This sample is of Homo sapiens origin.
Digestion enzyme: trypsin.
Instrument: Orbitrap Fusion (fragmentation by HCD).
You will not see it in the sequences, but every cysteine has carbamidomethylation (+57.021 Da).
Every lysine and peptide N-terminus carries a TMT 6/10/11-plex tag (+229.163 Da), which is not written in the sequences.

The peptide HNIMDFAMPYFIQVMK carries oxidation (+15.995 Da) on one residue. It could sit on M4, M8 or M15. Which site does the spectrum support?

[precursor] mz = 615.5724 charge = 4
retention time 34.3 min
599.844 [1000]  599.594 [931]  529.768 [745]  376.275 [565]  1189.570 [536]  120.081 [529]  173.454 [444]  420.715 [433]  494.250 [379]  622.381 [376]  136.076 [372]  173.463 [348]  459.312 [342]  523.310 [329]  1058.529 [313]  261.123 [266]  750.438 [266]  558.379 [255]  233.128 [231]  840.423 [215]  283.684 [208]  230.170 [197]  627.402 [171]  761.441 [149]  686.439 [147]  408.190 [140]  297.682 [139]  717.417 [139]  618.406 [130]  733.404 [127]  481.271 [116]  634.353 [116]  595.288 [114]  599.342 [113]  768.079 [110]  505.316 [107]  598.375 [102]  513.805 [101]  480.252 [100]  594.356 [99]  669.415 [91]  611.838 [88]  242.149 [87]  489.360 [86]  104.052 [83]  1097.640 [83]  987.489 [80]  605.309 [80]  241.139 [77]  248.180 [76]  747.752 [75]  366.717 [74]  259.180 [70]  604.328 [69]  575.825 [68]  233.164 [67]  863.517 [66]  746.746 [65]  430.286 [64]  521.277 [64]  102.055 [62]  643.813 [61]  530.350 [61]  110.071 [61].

y2 at 523.310, y3 at 622.381 and b8 at 1189.570 can be matched with the modification on M15, but not with it on M8. Agreement with b5++ at 420.715, b7++ at 529.768 and b8 at 1189.570 is found for M15 but not for M4. M15 bears the modification, and the peptide is HNIMDFAMPYFIQVM[+15.9949]K.

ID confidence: 0.99
Identified fragments: 104.052: imm M, 110.071: imm H, 120.081: imm F, 136.076: imm Y, 230.170: whole tag, 233.128: int PY-CO, 241.139: b2++, 242.149: int IQ, 261.123: int PY, 297.682: b3++, 376.275: y1, 408.190: int PYF, 420.715: b5++, 459.312: y2-CH4SO, 481.271: b2, 494.250: b6++, 521.277: int PYFI, 523.310: y2, 529.768: b7++, 558.379: y3-CH4SO, 594.356: b3, 595.288: b8++, 622.381: y3, 643.813: b9++, 686.439: y4-CH4SO, 733.404: y4-NH3, 750.438: y4, 840.423: b5, 863.517: y5, 987.489: b6, 1058.529: b7, 1189.570: b8